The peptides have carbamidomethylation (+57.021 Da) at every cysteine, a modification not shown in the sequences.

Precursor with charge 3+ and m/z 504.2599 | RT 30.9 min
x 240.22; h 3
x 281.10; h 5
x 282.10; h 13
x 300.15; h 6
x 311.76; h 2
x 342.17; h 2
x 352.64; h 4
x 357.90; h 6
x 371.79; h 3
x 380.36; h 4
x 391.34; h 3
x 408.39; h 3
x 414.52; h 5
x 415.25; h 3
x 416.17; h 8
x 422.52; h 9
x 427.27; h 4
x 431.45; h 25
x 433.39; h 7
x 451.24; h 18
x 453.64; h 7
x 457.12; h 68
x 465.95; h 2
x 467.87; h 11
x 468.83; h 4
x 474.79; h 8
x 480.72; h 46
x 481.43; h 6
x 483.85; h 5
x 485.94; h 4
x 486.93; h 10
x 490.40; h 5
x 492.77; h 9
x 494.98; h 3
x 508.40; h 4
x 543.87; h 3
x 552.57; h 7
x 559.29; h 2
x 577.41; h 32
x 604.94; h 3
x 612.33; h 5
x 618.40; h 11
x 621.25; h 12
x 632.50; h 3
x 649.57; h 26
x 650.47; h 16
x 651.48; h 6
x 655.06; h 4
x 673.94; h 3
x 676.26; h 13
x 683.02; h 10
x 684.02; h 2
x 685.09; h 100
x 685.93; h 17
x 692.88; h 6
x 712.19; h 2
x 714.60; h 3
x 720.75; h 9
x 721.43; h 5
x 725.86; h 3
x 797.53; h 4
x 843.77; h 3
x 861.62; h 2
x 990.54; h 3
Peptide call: AAAGHIEFHSLTEK (confidence 0.99)
Calculated monoisotopic mass: 1509.7576 Da; Explained intensity: 58%; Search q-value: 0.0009; Organism: Acanthamoeba castellanii; Observed mass: 1509.758 Da; Residues whose order the peaks leave open: H5-I6, L11-T12
Peaks accounted for: 431.45 (y7^2+); 457.12 (y12^3+); 467.87 (b9^2+); 480.72 (y13^3+); 486.93 (y8-18^2+); 490.40 (y4); 577.41 (y5); 618.40 (b12^2+); 621.25 (y10^2+); 649.57 (y11^2+); 683.02 (b13^2+); 685.09 (y12^2+); 720.75 (y13^2+); 797.53 (b8); 990.54 (y8)

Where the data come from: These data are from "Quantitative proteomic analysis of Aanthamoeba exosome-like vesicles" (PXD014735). The sample was sourced from Acanthamoeba castellanii. Sample conditions: strain: ATCC 30010; material: extracellular vesicles from culture supernatant; medium: PYG medium (proteose peptone yeast extract glucose); extract: exosome-like vesicle protein, trypsin digest, desalted. Digestion enzyme: trypsin. Fragmentation: CID; instrument: LTQ Orbitrap. Fragment tolerance: 0.5 m/z.